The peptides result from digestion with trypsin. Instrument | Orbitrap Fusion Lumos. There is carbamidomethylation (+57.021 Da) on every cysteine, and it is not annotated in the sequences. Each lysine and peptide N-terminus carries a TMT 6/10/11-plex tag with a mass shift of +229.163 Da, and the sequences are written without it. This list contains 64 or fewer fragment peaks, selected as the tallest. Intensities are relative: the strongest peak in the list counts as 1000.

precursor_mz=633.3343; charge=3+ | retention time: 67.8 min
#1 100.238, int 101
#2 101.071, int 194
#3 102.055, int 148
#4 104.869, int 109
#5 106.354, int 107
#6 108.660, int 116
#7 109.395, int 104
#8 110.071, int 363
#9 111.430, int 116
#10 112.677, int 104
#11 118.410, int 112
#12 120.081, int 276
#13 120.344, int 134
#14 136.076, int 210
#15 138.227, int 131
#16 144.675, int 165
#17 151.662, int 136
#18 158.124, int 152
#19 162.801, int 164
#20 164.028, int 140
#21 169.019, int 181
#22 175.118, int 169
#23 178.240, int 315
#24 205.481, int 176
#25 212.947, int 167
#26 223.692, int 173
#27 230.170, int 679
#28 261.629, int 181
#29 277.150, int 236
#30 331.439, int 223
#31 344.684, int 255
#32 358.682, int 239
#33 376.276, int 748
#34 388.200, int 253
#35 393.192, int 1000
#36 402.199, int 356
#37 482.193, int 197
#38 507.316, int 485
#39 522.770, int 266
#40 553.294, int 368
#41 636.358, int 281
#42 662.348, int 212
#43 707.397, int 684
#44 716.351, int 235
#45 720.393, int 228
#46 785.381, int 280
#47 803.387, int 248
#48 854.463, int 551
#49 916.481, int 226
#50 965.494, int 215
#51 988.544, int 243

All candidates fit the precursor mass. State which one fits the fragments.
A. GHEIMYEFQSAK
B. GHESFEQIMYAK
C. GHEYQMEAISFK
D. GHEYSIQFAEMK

D: GHEYSIQFAEMK.

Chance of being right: 99%
Peak labels:
b(5)-H2O^2+ 393.192
y(1) 376.276
y(4) 707.397
intact tag 230.170
y(5) 854.463
y(2) 507.316
b(3) 553.294
imm H 110.071
b(5)^2+ 402.199
y(3) 636.358
b(5)-H2O 785.381
imm F 120.081
b(7)^2+ 522.770
b(5) 803.387
b(4)^2+ 358.682
b(3)^2+ 277.150
b(4) 716.351
b(6) 916.481
y(6)-NH3 965.494
imm Y 136.076
imm Q 101.071
imm E 102.055